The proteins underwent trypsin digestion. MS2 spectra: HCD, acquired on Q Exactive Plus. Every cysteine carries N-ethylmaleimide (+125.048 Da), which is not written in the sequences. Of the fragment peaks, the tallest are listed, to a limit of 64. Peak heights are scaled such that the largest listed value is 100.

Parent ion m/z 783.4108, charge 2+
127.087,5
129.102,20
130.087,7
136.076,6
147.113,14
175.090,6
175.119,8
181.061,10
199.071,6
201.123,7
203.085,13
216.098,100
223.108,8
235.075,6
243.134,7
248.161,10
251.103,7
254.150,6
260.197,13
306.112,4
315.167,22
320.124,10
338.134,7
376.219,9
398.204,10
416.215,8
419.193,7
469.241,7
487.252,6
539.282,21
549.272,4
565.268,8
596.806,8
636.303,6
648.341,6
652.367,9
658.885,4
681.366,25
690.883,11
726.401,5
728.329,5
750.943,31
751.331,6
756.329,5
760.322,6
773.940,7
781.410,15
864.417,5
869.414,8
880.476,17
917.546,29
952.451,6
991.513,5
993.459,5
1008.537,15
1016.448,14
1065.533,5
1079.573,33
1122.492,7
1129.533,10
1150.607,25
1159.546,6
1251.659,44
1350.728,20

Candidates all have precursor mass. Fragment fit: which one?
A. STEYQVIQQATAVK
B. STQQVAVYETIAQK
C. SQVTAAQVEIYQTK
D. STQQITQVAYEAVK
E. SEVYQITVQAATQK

Candidate C.

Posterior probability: 99%
Peak labels:
147.11: y1
248.16: y2
376.22: y3
539.28: y4
652.37: y5
781.41: y6
880.48: y7
1008.54: y8
1079.57: y9
1150.61: y10
1251.66: y11
1350.73: y12
216.10: b2
315.17: b3
416.22: b4
487.25: b5
129.10: y1-H2O
130.09: y1-NH3
991.51: y8-NH3
199.07: b2-NH3
398.20: b4-H2O
469.24: b5-H2O
201.12: internal VT
243.13: internal EI
136.08: imm. Y